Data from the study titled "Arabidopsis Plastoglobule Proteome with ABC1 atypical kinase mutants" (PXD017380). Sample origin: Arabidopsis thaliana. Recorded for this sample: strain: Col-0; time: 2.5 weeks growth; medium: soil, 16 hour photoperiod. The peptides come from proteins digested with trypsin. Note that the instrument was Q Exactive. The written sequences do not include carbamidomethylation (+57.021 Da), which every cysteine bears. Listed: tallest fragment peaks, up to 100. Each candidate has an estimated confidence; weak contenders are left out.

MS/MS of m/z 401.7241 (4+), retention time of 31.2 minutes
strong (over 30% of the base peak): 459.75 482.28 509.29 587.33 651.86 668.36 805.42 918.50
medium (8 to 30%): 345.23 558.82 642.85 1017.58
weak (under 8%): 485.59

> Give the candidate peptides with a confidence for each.
LSTEGVVIHWHGIR
Certainty: very strong

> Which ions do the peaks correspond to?
y4 = 482.28 | y5 = 668.36 | y6 = 805.42 | y7 = 918.50 | y7++ = 459.75 | y8 = 1017.58 | y8++ = 509.29 | y9++ = 558.82 | y10++ = 587.33 | y11++ = 651.86 | y11-H2O++ = 642.85

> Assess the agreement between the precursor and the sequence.
The deviation from the calculated m/z of 401.7230 is +2.6 ppm.

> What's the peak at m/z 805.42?
The peak at m/z 805.42 is assigned to y6, which represents the last 6 residues (HWHGIR), charge 1+.

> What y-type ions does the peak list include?
y4, y5, y6, y7, y8, y9, y10 and y11.